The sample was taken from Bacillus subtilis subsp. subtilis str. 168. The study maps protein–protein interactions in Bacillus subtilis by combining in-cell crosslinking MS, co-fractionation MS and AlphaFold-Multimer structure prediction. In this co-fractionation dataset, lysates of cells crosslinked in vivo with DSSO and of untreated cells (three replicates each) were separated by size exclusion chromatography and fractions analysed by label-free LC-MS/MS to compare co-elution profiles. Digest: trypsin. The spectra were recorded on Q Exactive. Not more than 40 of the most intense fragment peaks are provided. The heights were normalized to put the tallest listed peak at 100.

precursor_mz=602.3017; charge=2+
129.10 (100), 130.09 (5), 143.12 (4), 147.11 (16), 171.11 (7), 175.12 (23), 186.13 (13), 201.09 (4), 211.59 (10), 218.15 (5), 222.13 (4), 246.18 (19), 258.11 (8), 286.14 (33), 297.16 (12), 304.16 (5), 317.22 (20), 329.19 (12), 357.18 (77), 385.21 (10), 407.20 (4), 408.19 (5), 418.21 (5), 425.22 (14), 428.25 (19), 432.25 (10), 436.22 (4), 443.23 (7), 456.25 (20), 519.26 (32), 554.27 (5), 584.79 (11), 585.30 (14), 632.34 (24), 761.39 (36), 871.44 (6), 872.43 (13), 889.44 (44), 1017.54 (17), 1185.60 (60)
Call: EGKQEITNER
Confidence: confident, 99%
Close rivals: none in contention
Calculated mass: 1202.5891 Da | Error: -0.2 ppm | Share of listed intensity explained: 35% | Bond coverage: 8 of 9 | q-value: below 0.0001 | From protein: Uncharacterized oxidoreductase DltE (dltE, P39577) | Location: 219-228 | Species: Bacillus subtilis | Observed mass: 1202.589 Da | Order not fixed by the main ion series: E1-G2
Matched peaks:
mz,ion
175.12,y1
304.16,y2
418.21,y3
519.26,y4
632.34,y5
761.39,y6
889.44,y7
1017.54,y8
443.23,b4
871.44,y7-H2O
872.43,y7-NH3
436.22,y7-H2O^2
297.16,b3-H2O
425.22,b4-H2O
554.27,b5-H2O
329.19,internal ITN